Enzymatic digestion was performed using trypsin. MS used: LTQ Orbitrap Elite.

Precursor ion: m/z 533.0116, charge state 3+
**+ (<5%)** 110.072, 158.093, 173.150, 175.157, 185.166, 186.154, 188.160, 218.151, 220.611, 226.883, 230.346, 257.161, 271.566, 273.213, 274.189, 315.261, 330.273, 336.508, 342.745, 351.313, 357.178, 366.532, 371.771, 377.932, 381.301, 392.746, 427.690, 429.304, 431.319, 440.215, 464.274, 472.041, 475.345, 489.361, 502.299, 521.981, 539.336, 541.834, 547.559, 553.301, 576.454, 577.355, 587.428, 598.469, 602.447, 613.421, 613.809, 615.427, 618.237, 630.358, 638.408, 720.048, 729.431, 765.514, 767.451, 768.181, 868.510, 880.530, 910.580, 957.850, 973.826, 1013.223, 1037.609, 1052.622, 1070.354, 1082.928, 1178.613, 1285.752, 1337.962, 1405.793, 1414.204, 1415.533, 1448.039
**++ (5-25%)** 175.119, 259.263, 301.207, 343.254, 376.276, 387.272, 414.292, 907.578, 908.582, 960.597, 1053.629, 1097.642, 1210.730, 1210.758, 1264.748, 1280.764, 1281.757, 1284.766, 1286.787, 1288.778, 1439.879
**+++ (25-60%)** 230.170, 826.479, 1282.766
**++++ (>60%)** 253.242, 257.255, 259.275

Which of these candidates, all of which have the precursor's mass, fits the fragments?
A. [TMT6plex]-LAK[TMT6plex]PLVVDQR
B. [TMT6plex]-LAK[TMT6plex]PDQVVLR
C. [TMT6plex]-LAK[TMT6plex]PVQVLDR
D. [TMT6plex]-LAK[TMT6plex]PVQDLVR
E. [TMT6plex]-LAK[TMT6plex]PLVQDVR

Option D. For the b and y ions, the match counts are 5 for A, 7 for B, 7 for C, 10 for D and 6 for E.

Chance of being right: 99%
Labelled peaks: y_1-17 at 158.093, y_1 at 175.119, cleaved tag at 230.170, y_2-17 at 257.161, y_2 at 274.189, a_1 at 315.261, b_1 at 343.254, y_3 at 387.272, b_2 at 414.292, y_4 at 502.299, y_5 at 630.358, y_6 at 729.431, y_7 at 826.479, b_7 at 1210.758